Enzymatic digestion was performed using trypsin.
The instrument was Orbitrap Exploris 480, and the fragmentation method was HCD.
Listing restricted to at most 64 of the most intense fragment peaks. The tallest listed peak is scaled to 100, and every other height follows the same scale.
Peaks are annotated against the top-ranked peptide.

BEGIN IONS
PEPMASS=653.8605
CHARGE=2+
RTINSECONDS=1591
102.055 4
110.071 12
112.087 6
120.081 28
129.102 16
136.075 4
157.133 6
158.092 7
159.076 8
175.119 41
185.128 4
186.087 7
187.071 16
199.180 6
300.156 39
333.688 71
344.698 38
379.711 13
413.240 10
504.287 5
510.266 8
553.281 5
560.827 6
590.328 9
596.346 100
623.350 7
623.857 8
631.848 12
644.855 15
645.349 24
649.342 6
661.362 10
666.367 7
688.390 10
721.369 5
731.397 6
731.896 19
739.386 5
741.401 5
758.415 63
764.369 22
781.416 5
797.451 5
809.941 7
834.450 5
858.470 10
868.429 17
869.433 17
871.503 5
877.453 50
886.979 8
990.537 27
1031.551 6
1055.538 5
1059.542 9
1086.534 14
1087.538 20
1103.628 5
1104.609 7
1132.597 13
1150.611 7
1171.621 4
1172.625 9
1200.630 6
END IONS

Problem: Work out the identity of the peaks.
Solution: imm. R-NH3 (112.087), imm. Y (136.075), internal AL-CO (157.133), y1-NH3 (158.092), a2 (159.076), y1 (175.119), internal AL (185.128), b2 (187.071), b3 (300.156), y5 2+ (333.688), b4 (413.240), y8 2+ (504.287), y4 (510.266), y9 2+ (560.827), y10 2+ (596.346), parent-H2O 2+ (644.855), parent-NH3 2+ (645.349), y5-NH3 (649.342), y5 (666.367), y6-NH3 (764.369), b7 (797.451), y7-NH3 (877.453), y8-NH3 (990.537), b9 (1031.551), y9-NH3 (1103.628), a10 (1104.609), b10 (1132.597)

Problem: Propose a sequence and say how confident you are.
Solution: DALILDRYATR
Confidence: 0.99
Another precursor seems to contribute: RNAGPGVSEFAIPAGTSAVR, charge 3, m/z 653.01; its peaks: b6 (553.281), y6 (590.328), y7 (661.362), b8 (739.386), y8 (758.415), b9 (868.429), y9 (871.503), b11 (1086.534)